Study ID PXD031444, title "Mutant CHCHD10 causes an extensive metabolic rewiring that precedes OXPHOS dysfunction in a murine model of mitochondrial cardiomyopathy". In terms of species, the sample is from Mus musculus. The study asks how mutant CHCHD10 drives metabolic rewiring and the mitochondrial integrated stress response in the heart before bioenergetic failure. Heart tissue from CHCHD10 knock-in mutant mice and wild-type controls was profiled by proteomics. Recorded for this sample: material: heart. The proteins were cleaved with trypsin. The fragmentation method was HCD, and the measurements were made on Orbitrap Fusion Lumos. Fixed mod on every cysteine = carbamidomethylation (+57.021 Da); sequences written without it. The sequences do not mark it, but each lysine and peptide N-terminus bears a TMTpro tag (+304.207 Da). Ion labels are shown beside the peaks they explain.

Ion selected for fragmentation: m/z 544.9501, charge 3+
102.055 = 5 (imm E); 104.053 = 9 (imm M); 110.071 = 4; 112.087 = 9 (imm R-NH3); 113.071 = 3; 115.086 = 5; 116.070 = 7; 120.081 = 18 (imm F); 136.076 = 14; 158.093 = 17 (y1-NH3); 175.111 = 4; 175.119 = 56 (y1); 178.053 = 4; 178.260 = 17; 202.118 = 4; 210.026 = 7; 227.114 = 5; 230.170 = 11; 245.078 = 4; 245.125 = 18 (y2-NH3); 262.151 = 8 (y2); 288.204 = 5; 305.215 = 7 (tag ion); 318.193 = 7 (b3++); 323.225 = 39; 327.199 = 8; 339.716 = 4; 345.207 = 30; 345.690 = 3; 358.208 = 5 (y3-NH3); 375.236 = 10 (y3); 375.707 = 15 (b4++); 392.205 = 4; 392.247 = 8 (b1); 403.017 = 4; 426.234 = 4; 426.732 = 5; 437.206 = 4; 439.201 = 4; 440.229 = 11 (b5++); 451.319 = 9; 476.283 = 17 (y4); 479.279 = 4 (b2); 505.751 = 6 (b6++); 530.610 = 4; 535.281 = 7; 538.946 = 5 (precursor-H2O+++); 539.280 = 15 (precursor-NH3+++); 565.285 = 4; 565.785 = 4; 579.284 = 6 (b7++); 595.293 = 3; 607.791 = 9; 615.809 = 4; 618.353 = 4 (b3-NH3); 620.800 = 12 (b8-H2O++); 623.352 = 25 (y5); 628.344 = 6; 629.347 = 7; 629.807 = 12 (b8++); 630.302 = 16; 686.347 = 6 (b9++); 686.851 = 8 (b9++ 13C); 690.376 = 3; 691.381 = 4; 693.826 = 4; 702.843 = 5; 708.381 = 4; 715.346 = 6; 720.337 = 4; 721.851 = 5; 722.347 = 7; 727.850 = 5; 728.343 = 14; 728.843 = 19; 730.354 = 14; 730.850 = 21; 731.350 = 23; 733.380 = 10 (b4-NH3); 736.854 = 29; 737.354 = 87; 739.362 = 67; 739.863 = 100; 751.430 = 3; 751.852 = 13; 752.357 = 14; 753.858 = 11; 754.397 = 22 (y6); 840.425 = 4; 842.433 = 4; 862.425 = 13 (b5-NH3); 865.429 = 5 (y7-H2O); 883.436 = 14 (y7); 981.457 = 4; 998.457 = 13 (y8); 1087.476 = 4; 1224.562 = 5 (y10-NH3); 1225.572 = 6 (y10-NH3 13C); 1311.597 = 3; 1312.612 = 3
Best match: SSRDEMFTLSR [0.99]
Modifications: only the fixed ones
Elemental formula: C62[13C]7H114N18[15N]2O23S
Mass error: +1.4 ppm
Intensity explained: 35%
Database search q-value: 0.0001
Source protein: Myosin-14 (Myh14, Q6URW6)
Position in protein: 1687-1697